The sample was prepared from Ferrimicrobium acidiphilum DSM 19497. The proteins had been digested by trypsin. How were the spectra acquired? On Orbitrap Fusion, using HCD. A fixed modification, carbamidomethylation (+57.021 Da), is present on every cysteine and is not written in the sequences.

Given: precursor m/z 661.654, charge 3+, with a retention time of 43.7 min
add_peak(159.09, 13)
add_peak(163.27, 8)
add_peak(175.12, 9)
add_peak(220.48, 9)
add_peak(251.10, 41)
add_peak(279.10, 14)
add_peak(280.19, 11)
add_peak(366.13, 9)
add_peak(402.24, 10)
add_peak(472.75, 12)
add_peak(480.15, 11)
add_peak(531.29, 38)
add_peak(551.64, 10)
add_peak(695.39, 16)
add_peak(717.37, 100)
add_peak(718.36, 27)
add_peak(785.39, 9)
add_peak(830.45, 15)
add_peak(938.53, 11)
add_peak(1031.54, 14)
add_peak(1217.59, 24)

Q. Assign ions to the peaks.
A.
* 175.12 = y1
* 402.24 = y3
* 531.29 = y4
* 717.37 = y5
* 830.45 = y6
* 472.75 = y7++
* 1031.54 = y8
* 1217.59 = y10
* 279.10 = b2
* 366.13 = b3
* 251.10 = a2
* 159.09 = imm. W

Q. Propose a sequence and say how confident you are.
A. DYSTLSVDASNLWENIR
Estimated confidence: 0.99